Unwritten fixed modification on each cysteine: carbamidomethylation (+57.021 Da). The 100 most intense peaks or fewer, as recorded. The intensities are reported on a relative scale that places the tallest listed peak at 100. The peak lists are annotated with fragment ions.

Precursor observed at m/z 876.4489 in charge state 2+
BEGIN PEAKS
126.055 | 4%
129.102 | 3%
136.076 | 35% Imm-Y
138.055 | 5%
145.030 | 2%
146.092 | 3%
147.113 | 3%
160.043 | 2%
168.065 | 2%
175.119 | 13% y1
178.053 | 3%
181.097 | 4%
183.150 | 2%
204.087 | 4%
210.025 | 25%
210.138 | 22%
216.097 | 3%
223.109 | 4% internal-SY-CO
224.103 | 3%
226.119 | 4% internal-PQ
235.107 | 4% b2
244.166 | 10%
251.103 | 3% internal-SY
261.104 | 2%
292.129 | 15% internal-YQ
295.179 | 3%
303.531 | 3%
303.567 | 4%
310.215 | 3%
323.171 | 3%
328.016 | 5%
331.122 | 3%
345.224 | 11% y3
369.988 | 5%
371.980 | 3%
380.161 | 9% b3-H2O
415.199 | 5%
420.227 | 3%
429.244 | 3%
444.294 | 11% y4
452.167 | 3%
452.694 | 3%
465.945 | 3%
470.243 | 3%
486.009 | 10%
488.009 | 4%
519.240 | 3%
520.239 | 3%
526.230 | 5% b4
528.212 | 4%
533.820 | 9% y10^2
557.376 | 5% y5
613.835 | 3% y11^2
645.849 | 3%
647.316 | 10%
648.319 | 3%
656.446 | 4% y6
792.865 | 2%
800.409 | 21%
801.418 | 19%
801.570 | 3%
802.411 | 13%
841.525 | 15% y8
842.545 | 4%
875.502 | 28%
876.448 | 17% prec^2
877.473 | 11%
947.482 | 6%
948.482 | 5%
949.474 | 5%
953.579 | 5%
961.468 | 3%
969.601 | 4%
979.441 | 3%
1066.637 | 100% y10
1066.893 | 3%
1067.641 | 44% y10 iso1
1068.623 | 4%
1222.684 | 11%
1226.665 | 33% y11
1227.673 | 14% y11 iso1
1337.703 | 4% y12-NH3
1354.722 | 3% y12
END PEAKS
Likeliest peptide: FSYQCPQGQVIVAVR
Estimated probability: 99%
Calculated mass: 1750.8825 Da
Protein match: Dermatopontin (DPT, Q07507)
Position in protein: 46-60
Species: Homo sapiens

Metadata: The sample is from Homo sapiens. Sample details: material: aortic valve leaflet; extract: 4 M guanidine hydrochloride extract (core matrisome), deglycosylated. The proteins had been digested by trypsin. Spectra were recorded on Q Exactive HF using HCD fragmentation.